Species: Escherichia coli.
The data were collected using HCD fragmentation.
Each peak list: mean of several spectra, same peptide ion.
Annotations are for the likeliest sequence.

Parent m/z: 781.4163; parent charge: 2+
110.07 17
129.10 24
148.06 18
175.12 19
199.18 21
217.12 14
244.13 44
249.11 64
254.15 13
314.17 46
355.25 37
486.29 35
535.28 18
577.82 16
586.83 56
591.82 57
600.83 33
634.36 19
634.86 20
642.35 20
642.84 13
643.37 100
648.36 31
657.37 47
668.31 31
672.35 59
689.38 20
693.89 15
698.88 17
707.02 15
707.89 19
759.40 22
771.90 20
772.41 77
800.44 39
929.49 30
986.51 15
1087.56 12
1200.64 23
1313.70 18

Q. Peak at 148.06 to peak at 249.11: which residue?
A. A difference of 101.05 is observed; it matches threonine (T), residue mass 101.05.

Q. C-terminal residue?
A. Glutamate (E)

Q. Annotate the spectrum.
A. 148.06 (y1); 249.11 (y2); 355.25 (b3); 486.29 (b4); 535.28 (b10-18^2+); 591.82 (b11-18^2+); 600.83 (b11^2+); 648.36 (b12-18^2+); 657.37 (b12^2+); 672.35 (b6); 698.88 (b13-18^2+); 707.89 (b13^2+); 772.41 (p-18^2+); 800.44 (b7); 929.49 (b8); 986.51 (b9); 1087.56 (b10); 1200.64 (b11); 1313.70 (b12)

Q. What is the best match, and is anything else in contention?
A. RVVMGEKEGTLITE [0.99]

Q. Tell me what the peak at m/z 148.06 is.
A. The identity of the m/z 148.06 peak is y1: the last residue (E), charge 1+.